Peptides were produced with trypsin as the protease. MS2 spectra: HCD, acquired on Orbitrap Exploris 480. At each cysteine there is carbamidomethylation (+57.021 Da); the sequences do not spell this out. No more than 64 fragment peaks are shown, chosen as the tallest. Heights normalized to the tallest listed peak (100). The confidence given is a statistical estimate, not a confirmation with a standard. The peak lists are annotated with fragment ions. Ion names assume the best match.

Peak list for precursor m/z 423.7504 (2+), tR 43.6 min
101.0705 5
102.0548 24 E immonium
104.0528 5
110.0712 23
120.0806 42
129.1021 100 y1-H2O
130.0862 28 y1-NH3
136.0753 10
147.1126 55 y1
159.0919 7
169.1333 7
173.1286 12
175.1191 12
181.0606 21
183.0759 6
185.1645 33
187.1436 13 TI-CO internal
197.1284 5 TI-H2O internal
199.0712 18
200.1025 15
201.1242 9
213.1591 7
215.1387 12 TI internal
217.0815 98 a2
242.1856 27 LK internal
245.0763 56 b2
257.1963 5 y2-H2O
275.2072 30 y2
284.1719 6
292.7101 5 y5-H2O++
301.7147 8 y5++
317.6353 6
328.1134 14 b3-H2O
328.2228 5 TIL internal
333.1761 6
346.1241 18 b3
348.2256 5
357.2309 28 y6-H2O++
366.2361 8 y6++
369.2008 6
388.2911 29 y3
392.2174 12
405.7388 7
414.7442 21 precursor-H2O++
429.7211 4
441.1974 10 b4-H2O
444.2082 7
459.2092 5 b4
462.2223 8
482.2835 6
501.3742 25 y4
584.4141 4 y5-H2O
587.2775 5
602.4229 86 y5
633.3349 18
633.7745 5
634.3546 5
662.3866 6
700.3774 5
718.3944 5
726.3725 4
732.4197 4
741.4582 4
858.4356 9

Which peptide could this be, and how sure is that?
DETILKK
Certainty: 98%

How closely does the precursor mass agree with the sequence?
The error is +0.5 ppm, given a calculated m/z of 423.7502.